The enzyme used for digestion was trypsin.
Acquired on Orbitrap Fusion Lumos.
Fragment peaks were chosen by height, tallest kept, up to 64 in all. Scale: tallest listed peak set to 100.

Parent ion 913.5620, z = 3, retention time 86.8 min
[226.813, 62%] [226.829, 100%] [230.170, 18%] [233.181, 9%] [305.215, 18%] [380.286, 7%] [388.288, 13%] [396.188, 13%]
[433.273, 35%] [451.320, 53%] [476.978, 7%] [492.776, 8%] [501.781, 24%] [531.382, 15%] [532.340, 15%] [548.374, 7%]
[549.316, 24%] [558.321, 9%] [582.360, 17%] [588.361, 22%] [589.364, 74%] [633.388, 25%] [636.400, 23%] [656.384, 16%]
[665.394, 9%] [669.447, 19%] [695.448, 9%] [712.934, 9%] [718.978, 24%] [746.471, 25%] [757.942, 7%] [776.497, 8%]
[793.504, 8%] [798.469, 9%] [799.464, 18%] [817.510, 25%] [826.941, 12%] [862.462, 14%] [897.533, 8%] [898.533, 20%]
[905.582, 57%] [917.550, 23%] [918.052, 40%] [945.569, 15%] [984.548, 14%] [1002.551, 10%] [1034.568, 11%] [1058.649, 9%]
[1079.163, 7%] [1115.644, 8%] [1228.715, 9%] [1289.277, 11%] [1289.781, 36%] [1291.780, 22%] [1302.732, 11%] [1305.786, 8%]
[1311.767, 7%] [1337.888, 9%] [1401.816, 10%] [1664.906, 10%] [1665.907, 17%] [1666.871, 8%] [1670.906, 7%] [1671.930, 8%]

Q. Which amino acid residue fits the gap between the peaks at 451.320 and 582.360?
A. The gap is 131.040, which matches methionine (M), residue mass 131.040.

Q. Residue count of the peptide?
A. Number of residues: 16.

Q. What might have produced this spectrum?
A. {"[TMTpro]-QVTIAQLEDVK[TMTpro]PLLMK[TMTpro]": 0.99}

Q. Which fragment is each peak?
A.
305.215  cleaved tag
433.273  b1
451.320  y1
532.340  b2
582.360  y2
633.388  b3
669.447  y6^2+
695.448  y3
718.978  y7^2+
746.471  b4
776.497  y8^2+
817.510  b5
905.582  y5
917.550  b11^2+
918.052  b11^2+ M+1
945.569  b6
1058.649  b7
1079.163  b14^2+
1302.732  b9
1337.888  y6